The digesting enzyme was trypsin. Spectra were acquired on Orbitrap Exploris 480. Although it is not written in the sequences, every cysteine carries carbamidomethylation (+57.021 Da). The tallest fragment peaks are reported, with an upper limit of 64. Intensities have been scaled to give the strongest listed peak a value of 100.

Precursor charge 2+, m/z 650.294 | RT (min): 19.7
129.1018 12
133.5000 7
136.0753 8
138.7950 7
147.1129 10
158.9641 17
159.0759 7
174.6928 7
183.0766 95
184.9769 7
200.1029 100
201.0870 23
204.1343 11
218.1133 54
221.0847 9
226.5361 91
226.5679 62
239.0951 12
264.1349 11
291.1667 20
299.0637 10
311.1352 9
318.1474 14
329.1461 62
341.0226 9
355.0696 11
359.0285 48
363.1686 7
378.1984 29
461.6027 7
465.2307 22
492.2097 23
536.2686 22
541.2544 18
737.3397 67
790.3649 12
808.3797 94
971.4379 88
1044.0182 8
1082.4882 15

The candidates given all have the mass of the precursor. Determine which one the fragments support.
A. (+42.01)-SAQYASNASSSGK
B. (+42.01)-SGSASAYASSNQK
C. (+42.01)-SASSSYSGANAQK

Answer: A ((+42.01)-SAQYASNASSSGK).

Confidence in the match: 99%
What each peak is:
129.10  y1-H2O
136.08  imm(Y)
147.11  y1
159.08  int(AS)
183.08  b2-H2O
200.10  int(AQ)
201.09  b2
204.13  y2
291.17  y3
311.14  b3-H2O
329.15  b3
363.17  int(AQY)
378.20  y4
465.23  y5
492.21  b4
536.27  y6
541.25  y11-H2O++
737.34  y8
790.36  y9-H2O
808.38  y9
971.44  y10